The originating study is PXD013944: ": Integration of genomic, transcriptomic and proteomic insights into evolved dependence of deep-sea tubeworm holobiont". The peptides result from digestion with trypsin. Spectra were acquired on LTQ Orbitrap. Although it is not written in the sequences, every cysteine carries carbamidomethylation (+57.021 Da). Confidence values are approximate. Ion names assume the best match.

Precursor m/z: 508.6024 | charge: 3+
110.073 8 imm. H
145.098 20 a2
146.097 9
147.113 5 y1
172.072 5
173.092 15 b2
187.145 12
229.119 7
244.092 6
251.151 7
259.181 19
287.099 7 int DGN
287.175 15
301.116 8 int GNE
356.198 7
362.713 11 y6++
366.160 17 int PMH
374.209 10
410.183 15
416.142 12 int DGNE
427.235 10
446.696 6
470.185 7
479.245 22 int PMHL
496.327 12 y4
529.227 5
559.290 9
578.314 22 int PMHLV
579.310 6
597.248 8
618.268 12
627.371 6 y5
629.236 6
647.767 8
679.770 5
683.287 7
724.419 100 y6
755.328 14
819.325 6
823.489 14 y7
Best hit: ATLDGNEVPMHLVK, probability 90%
Calculated mass: 1522.7814 Da | Precursor mass error: +2.6 ppm | Backbone bonds with an ion: 6 of 13 | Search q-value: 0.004 | Neutral mass: 1522.785 Da